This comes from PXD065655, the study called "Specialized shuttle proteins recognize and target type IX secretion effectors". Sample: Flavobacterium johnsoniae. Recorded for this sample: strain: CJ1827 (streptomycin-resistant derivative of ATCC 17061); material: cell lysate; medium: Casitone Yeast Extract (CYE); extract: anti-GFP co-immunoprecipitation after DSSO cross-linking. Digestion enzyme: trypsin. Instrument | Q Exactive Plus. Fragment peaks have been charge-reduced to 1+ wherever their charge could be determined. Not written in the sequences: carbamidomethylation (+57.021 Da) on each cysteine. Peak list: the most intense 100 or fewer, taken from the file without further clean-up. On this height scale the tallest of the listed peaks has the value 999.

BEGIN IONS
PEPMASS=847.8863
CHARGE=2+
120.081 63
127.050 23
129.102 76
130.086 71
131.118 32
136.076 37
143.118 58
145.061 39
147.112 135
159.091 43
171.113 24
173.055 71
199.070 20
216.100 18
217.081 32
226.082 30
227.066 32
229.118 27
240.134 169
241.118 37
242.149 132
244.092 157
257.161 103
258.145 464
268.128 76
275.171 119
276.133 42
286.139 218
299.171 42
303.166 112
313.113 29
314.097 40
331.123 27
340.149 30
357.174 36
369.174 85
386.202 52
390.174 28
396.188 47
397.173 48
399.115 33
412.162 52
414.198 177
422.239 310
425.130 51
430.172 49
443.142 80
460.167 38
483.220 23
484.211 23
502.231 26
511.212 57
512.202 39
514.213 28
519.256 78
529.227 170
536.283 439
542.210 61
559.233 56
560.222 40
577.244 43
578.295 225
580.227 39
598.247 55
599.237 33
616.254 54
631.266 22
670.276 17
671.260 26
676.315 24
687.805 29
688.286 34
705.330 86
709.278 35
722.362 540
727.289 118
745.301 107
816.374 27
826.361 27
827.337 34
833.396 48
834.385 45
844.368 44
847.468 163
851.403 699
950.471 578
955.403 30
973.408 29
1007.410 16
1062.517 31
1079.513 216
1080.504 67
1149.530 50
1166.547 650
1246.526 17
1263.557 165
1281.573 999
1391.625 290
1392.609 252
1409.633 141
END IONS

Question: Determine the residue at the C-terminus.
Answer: The residue is lysine (K).

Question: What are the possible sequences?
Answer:
1. N[+0.9840]GLQDSEVEWNFQK: 99%

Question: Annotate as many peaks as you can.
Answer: 120.081 (imm(F)); 129.102 (y1-H2O); 130.086 (y1-NH3); 143.118 (int(GL-CO)); 145.061 (a2); 147.112 (y1); 159.091 (imm(W)); 171.113 (int(GL)); 173.055 (b2); 199.070 (int(SE-H2O)); 216.100 (int(QD-CO)); 217.081 (int(SE)); 229.118 (int(EV)); 242.149 (int(LQ)); 244.092 (int(QD)); 257.161 (y2-H2O); 258.145 (a3); 268.128 (b3-H2O); 275.171 (y2); 276.133 (int(FQ)); 286.139 (b3); 299.171 (int(GLQ)); 313.113 (int(QDS-H2O)); 331.123 (int(QDS)); 357.174 (int(LQD)); 386.202 (a4); 390.174 (int(NFQ)); 396.188 (b4-H2O); 397.173 (b4-NH3); 412.162 (int(EWN-H2O)); 414.198 (b4); 422.239 (y3); 430.172 (int(EWN)); 460.167 (int(QDSE)); 511.212 (b5-H2O); 512.202 (b5-NH3); 519.256 (y4-NH3); 529.227 (b5); 536.283 (y4); 577.244 (int(EWNF)); 598.247 (b6-H2O); 616.254 (b6); 722.362 (y5); 727.289 (b7-H2O); 745.301 (b7); 816.374 (a8); 826.361 (b8-H2O); 827.337 (b8-NH3); 833.396 (y6-H2O); 834.385 (y6-NH3); 844.368 (b8); 851.403 (y6); 950.471 (y7); 955.403 (b9-H2O); 973.408 (b9); 1079.513 (y8); 1149.530 (y9-NH3); 1166.547 (y9); 1263.557 (y10-H2O); 1281.573 (y10); 1391.625 (y11-H2O); 1392.609 (y11-NH3); 1409.633 (y11)

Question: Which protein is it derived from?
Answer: Glutathione peroxidase (SAMN05444388_11038, A0A1M5SL37), residues 152 to 165; the same sequence is also encoded elsewhere (other genes: 1).

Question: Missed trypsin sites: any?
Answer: Count: 0.